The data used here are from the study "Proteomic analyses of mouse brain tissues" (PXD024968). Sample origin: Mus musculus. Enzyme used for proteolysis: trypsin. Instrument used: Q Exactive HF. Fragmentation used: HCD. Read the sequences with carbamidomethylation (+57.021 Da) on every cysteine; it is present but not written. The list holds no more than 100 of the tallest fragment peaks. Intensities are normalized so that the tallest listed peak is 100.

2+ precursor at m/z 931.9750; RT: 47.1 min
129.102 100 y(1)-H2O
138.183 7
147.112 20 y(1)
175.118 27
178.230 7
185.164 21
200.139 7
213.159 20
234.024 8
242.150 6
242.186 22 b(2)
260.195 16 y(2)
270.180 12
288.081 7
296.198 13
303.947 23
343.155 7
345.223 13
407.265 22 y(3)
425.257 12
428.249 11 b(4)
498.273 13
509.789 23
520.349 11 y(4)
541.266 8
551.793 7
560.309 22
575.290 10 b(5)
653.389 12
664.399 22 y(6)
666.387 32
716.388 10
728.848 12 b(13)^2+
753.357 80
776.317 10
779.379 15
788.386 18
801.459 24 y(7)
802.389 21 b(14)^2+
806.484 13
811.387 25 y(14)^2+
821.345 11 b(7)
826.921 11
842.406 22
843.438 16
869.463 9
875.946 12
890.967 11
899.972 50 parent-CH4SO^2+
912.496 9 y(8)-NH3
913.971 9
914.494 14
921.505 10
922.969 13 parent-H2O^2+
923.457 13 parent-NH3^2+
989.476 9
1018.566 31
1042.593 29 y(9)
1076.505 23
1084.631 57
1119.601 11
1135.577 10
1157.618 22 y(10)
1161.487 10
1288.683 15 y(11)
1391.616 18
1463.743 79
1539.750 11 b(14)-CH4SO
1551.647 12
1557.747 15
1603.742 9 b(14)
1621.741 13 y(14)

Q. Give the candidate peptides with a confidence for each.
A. LKGEM(+15.99)MDLQHGSLFLK - fairly confident
Probably mixed in: LSLCGEESFGTGSDHIR (2+, m/z 932.93): y(1) 175.118, y(3) 425.257, y(8) 842.406, y(9) 989.476, y(10) 1076.505, y(13) 1391.616, y(14) 1551.647